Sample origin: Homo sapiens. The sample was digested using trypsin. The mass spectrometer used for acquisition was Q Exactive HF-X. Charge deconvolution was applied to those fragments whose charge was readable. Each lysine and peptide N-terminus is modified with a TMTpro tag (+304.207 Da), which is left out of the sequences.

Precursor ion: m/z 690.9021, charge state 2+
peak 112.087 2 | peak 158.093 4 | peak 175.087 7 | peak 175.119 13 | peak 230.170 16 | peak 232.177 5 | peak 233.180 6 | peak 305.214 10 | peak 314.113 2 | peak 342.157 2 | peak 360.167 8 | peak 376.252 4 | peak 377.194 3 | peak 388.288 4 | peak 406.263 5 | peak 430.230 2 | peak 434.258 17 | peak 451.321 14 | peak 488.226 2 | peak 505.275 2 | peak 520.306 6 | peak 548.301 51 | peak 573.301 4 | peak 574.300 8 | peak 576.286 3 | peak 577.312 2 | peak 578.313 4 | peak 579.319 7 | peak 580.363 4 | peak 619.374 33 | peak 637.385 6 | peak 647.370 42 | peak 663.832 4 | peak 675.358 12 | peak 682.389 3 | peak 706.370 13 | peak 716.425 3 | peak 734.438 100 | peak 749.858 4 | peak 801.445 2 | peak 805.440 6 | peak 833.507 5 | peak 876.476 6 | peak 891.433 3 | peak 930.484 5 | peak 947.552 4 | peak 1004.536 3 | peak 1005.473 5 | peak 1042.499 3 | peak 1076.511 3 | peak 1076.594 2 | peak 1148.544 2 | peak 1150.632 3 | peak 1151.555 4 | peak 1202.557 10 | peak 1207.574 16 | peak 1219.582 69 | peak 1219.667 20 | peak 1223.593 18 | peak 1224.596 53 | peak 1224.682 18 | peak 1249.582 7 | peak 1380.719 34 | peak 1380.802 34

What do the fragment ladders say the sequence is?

Precursor neutral mass is 1379.790 Da (m/z 690.9021, charge state 2+).

Take water plus a proton (19.018) as the start and read the y series from the C-terminus:
y1 451.321: +432.303 = K(+304.21)
y2 580.363: +129.042 = E
y3 637.385: +57.022 = G
y4 734.438: +97.053 = P
y5 833.507: +99.069 = V
y6 947.552: +114.045 = N
Delta (MH+ - last y): 433.24 = E with the terminal +304.21

For the b series, read from the N-terminus and start from a proton (1.007):
b1 434.258: +433.251 = E with the terminal +304.21
b2 548.301: +114.043 = N
b3 647.370: +99.069 = V
b5 801.445: +154.075 = possibly G + P (order not shown)
b6 930.484: +129.039 = E
Between the last b ion and the whole peptide (MH+ - H2O): 432.30 = K(+304.21)

Matched to ENVPGEK, 1379.791 Da calc.

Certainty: confident
Matched peaks: 305.214 [intact tag], 406.263 [a1], 434.258 [b1], 451.321 [y1], 520.306 [a2], 548.301 [b2], 580.363 [y2], 619.374 [a3], 637.385 [y3], 647.370 [b3], 682.389 [p-NH3^2], 716.425 [y4-H2O], 734.438 [y4], 801.445 [b5], 833.507 [y5], 930.484 [b6], 947.552 [y6], 1380.802 [p]